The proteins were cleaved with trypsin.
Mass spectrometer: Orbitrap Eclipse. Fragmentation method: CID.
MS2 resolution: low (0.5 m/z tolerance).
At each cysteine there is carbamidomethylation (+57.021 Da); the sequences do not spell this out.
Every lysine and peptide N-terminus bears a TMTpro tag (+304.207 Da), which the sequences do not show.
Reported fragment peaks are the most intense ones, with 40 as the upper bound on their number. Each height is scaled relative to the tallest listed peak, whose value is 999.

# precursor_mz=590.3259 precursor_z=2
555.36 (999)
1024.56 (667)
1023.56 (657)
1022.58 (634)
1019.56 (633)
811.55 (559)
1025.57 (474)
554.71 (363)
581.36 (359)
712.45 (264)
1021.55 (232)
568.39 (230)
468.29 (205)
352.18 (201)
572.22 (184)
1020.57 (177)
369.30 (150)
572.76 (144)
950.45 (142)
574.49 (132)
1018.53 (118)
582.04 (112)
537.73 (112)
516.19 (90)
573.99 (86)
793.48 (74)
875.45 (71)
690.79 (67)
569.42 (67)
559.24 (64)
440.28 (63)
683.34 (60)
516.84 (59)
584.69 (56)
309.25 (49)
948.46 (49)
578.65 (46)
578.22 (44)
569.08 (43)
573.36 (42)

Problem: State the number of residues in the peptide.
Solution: It has 8 residues.

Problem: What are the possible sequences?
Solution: YGGTQPPR - confident

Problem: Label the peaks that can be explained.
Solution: y3+ at 369.30, y7+ at 712.45, b1+ at 468.29, b4+ at 683.34, b5+ at 811.55, y3-NH3+ at 352.18, b5-H2O+ at 793.48, a1+ at 440.28, prec-H2O++ at 581.36